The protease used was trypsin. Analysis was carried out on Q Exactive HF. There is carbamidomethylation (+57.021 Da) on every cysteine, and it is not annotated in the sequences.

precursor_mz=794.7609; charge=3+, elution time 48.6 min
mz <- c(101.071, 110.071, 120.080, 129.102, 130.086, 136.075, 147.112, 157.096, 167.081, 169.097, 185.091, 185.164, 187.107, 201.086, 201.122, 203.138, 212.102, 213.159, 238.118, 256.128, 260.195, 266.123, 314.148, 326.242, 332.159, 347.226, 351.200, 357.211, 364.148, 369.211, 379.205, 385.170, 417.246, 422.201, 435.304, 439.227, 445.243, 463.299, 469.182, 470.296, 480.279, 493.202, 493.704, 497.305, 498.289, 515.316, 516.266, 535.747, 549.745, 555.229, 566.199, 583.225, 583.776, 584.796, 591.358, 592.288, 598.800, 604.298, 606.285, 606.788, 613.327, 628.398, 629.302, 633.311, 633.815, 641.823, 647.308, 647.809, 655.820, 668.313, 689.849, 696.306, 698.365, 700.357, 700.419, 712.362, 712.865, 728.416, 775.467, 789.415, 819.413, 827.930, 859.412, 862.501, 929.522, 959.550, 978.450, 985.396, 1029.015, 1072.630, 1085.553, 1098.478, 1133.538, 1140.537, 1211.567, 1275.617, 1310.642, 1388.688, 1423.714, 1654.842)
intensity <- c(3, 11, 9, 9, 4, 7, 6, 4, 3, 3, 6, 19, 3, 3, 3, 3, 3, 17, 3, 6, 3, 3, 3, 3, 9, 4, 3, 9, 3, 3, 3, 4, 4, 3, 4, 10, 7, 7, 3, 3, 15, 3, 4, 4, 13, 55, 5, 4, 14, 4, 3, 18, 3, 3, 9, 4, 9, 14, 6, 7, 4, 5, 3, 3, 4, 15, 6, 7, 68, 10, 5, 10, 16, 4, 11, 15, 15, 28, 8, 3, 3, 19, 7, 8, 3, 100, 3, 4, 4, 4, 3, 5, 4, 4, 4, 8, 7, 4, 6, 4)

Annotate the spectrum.
147.112 [y1 +K], 260.195 [y2 +L], 347.226 [y3 +S], 515.316 [y5 +PA], 628.398 [y6 +L], 775.467 [y7 +F], 862.501 [y8 +S], 959.550 [y9 +P], 480.279 [y9 2+], 1072.630 [y10 +I], 1654.842 [y15], 827.930 [y15 2+], 1029.015 [y18 2+ +HQH], 1085.553 [y19 2+ +L], 213.159 [b2 +VI], 326.242 [b3 +L], 463.299 [b4 +H], 591.358 [b5 +Q], 728.416 [b6 +H], 598.800 [b10 2+], 1310.642 [b11 +N], 655.820 [b11 2+], 1423.714 [b12 +I], 712.362 [b12 2+], 129.102 [y1-H2O], 130.086 [y1-NH3], 201.122 [y4-NH3 2+], 497.305 [y5-H2O], 498.289 [y5-NH3], 819.413 [y15-NH3 2+], 647.308 [b11-NH3 2+], 185.164 [a2], 435.304 [a4], 700.419 [a6], 157.096 [internal PS-CO], 167.081 [internal PS-H2O], 169.097 [internal PA], 185.091 [internal PS], 238.118 [internal PAS-H2O], 256.128 [internal PAS], 266.123 [internal HQ], 314.148 [internal PSF-H2O], 332.159 [internal PSF], 369.211 [internal LPAS], 379.205 [internal LHQ], 439.227 [internal NNIP], 445.243 [internal IPSF], 469.182 [internal PPCN], 516.266 [internal LHQH], 583.225 [internal PPCNN], 613.327 [internal PSFLPA], 696.306 [internal PPCNNI], 101.071 [imm Q], 110.071 [imm H], 120.080 [imm F], 647.809 [b11-NH3 2+ isotope], 712.865 [b12 2+ isotope]

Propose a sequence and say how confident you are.
VILHQHPPCNNIPSFLPASLK, probability 99%

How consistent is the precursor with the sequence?
The deviation from the calculated m/z of 794.7632 is -2.9 ppm.

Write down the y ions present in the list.
y1, y2, y3, y5, y6, y7, y8, y9, y10, y15, y18 and y19.

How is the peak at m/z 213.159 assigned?
The ion observed at m/z 213.159 is b2. It represents the first 2 residues (VI), charge 1+.